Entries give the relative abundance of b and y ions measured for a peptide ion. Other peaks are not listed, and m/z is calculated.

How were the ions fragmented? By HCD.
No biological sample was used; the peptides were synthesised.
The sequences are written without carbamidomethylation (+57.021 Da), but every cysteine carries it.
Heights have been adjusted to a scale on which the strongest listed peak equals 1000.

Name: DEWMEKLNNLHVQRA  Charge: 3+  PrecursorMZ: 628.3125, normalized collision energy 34
1. m/z 610.342 intensiteit 1000 (y5)
2. m/z 473.283 intensiteit 850 (y4)
3. m/z 596.849 intensiteit 550 (y10²⁺)
4. m/z 245.077 intensiteit 520 (b2)
5. m/z 726.891 intensiteit 520 (y12²⁺)
6. m/z 374.215 intensiteit 510 (y3)
7. m/z 661.370 intensiteit 470 (y11²⁺)
8. m/z 305.675 intensiteit 460 (y5²⁺)
9. m/z 431.156 intensiteit 430 (b3)
10. m/z 532.802 intensiteit 290 (y9²⁺)
11. m/z 951.512 intensiteit 250 (y8)
12. m/z 819.930 intensiteit 220 (y13²⁺)
13. m/z 723.426 intensiteit 180 (y6)
14. m/z 1064.596 intensiteit 180 (y9)
15. m/z 246.156 intensiteit 170 (y2)
16. m/z 476.260 intensiteit 170 (y8²⁺)
17. m/z 837.469 intensiteit 140 (y7)
18. m/z 362.217 intensiteit 70 (y6²⁺)
19. m/z 419.238 intensiteit 50 (y7²⁺)
20. m/z 562.197 intensiteit 40 (b4)
21. m/z 1160.504 intensiteit 40 (b9)
22. m/z 580.756 intensiteit 30 (b9²⁺)
23. m/z 932.418 intensiteit 30 (b7)
24. m/z 1046.461 intensiteit 30 (b8)
25. m/z 1192.691 intensiteit 30 (y10)
26. m/z 691.239 intensiteit 20 (b5)
27. m/z 1321.734 intensiteit 10 (y11)

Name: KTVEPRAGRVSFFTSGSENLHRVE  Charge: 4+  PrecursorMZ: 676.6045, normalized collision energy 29
1. m/z 540.289 intensiteit 1000 (y4)
2. m/z 148.060 intensiteit 647 (y1)
3. m/z 749.386 intensiteit 647 (y20³⁺)
4. m/z 767.416 intensiteit 529 (y6)
5. m/z 968.997 intensiteit 471 (b18²⁺)
6. m/z 1026.019 intensiteit 471 (b19²⁺)
7. m/z 904.476 intensiteit 412 (b17²⁺)
8. m/z 270.648 intensiteit 353 (y4²⁺)
9. m/z 403.230 intensiteit 353 (y3)
10. m/z 646.334 intensiteit 294 (b18³⁺)
11. m/z 653.373 intensiteit 294 (y5)
12. m/z 860.960 intensiteit 294 (b16²⁺)
13. m/z 384.212 intensiteit 235 (y6²⁺)
14. m/z 603.320 intensiteit 235 (b17³⁺)
15. m/z 665.001 intensiteit 235 (y18³⁺)
16. m/z 684.348 intensiteit 235 (b19³⁺)
17. m/z 825.423 intensiteit 235 (y22³⁺)
18. m/z 859.105 intensiteit 235 (y23³⁺)
19. m/z 230.150 intensiteit 176 (b2)
20. m/z 247.129 intensiteit 176 (y2)
21. m/z 458.261 intensiteit 176 (b4)
22. m/z 641.322 intensiteit 176 (y17³⁺)
23. m/z 819.763 intensiteit 176 (b22³⁺)
24. m/z 896.458 intensiteit 176 (y7)
25. m/z 1082.561 intensiteit 176 (b20²⁺)
26. m/z 327.190 intensiteit 118 (y5²⁺)
27. m/z 448.733 intensiteit 118 (y7²⁺)
28. m/z 492.249 intensiteit 118 (y8²⁺)
29. m/z 574.309 intensiteit 118 (b16³⁺)
30. m/z 788.933 intensiteit 118 (b14²⁺)
31. m/z 498.291 intensiteit 59 (b9²⁺)

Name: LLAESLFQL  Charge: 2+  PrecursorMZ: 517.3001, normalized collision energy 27
1. m/z 627.371 intensiteit 1000 (b6)
2. m/z 132.102 intensiteit 900 (y1)
3. m/z 227.175 intensiteit 490 (b2)
4. m/z 260.160 intensiteit 470 (y2)
5. m/z 774.440 intensiteit 320 (b7)
6. m/z 514.287 intensiteit 310 (b5)
7. m/z 902.498 intensiteit 310 (b8)
8. m/z 407.229 intensiteit 210 (y3)

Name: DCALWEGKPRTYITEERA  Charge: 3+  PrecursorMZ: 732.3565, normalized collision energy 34
1. m/z 868.442 intensiteit 1000 (y14²⁺)
2. m/z 347.102 intensiteit 740 (b3)
3. m/z 710.881 intensiteit 590 (y12²⁺)
4. m/z 775.402 intensiteit 570 (y13²⁺)
5. m/z 276.065 intensiteit 510 (b2)
6. m/z 924.984 intensiteit 460 (y15²⁺)
7. m/z 960.502 intensiteit 370 (y16²⁺)
8. m/z 375.199 intensiteit 280 (y3)
9. m/z 618.323 intensiteit 220 (y10²⁺)
10. m/z 246.156 intensiteit 100 (y2)
11. m/z 460.186 intensiteit 100 (b4)
12. m/z 682.370 intensiteit 50 (y11²⁺)
13. m/z 605.289 intensiteit 40 (y5)
14. m/z 646.265 intensiteit 30 (b5)
15. m/z 718.373 intensiteit 30 (y6)
16. m/z 846.414 intensiteit 30 (b14²⁺)
17. m/z 881.436 intensiteit 30 (y7)
18. m/z 982.484 intensiteit 30 (y8)
19. m/z 504.241 intensiteit 20 (y4)
20. m/z 569.796 intensiteit 10 (y9²⁺)

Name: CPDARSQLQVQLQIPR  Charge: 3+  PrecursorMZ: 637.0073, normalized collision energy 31
1. m/z 754.457 intensiteit 1000 (y6)
2. m/z 626.398 intensiteit 880 (y5)
3. m/z 528.748 intensiteit 730 (b9²⁺)
4. m/z 853.525 intensiteit 720 (y7)
5. m/z 513.314 intensiteit 520 (y4)
6. m/z 272.172 intensiteit 440 (y2)
7. m/z 874.992 intensiteit 420 (y15²⁺)
8. m/z 826.466 intensiteit 380 (y14²⁺)
9. m/z 768.952 intensiteit 350 (y13²⁺)
10. m/z 928.431 intensiteit 320 (b8)
11. m/z 578.282 intensiteit 250 (b10²⁺)
12. m/z 385.256 intensiteit 230 (y3)
13. m/z 1056.489 intensiteit 220 (b9)
14. m/z 408.177 intensiteit 210 (b7²⁺)
15. m/z 464.719 intensiteit 210 (b8²⁺)
16. m/z 981.584 intensiteit 210 (y8)
17. m/z 642.312 intensiteit 190 (b11²⁺)
18. m/z 815.346 intensiteit 160 (b7)
19. m/z 1155.557 intensiteit 130 (b10)
20. m/z 175.119 intensiteit 120 (y1)
21. m/z 373.118 intensiteit 100 (b3)
22. m/z 698.854 intensiteit 70 (b12²⁺)
23. m/z 733.434 intensiteit 60 (y12²⁺)
24. m/z 258.091 intensiteit 50 (b2)
25. m/z 600.256 intensiteit 30 (b5)
26. m/z 687.288 intensiteit 30 (b6)
27. m/z 313.703 intensiteit 20 (y5²⁺)
28. m/z 377.732 intensiteit 20 (y6²⁺)

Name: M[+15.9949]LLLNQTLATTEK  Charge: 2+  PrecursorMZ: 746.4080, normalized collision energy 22
1. m/z 1118.605 intensiteit 1000 (y10)
2. m/z 374.211 intensiteit 970 (b3)
3. m/z 1231.689 intensiteit 550 (y11)
4. m/z 943.528 intensiteit 530 (b8)
5. m/z 261.127 intensiteit 520 (b2)
6. m/z 487.295 intensiteit 290 (b4)
7. m/z 549.288 intensiteit 260 (y5)
8. m/z 763.420 intensiteit 260 (y7)
9. m/z 891.478 intensiteit 250 (y8)
10. m/z 478.251 intensiteit 220 (y4)
11. m/z 377.203 intensiteit 140 (y3)
12. m/z 662.372 intensiteit 140 (y6)
13. m/z 729.396 intensiteit 140 (b6)
14. m/z 147.113 intensiteit 110 (y1)
15. m/z 616.348 intensiteit 90 (y11²⁺)
16. m/z 276.155 intensiteit 80 (y2)
17. m/z 601.338 intensiteit 80 (b5)
18. m/z 1014.565 intensiteit 50 (b9)
19. m/z 1345.703 intensiteit 50 (b12)

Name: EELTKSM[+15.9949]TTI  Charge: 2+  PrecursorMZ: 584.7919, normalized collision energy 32
1. m/z 259.092 intensiteit 1000 (b2)
2. m/z 233.150 intensiteit 680 (y2)
3. m/z 132.102 intensiteit 590 (y1)
4. m/z 797.407 intensiteit 530 (y7)
5. m/z 910.491 intensiteit 410 (y8)
6. m/z 696.360 intensiteit 310 (y6)
7. m/z 372.177 intensiteit 140 (b3)
8. m/z 936.434 intensiteit 80 (b8)
9. m/z 688.351 intensiteit 70 (b6)
10. m/z 334.197 intensiteit 50 (y3)
11. m/z 568.265 intensiteit 50 (y5)
12. m/z 473.224 intensiteit 40 (b4)
13. m/z 481.233 intensiteit 30 (y4)
14. m/z 835.387 intensiteit 30 (b7)
15. m/z 1037.482 intensiteit 30 (b9)

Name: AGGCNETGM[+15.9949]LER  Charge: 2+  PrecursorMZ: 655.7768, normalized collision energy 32
1. m/z 722.350 intensiteit 1000 (y6)
2. m/z 621.302 intensiteit 740 (y5)
3. m/z 965.436 intensiteit 630 (y8)
4. m/z 851.393 intensiteit 500 (y7)
5. m/z 175.119 intensiteit 320 (y1)
6. m/z 304.162 intensiteit 250 (y2)
7. m/z 417.246 intensiteit 240 (y3)
8. m/z 346.118 intensiteit 160 (b4)
9. m/z 563.237 intensiteit 160 (y9²⁺)
10. m/z 129.066 intensiteit 130 (b2)
11. m/z 564.281 intensiteit 100 (y4)
12. m/z 186.087 intensiteit 90 (b3)
13. m/z 589.203 intensiteit 80 (b6)
14. m/z 460.161 intensiteit 50 (b5)
15. m/z 1182.488 intensiteit 50 (y10)
16. m/z 591.748 intensiteit 40 (y10²⁺)
17. m/z 620.258 intensiteit 40 (y11²⁺)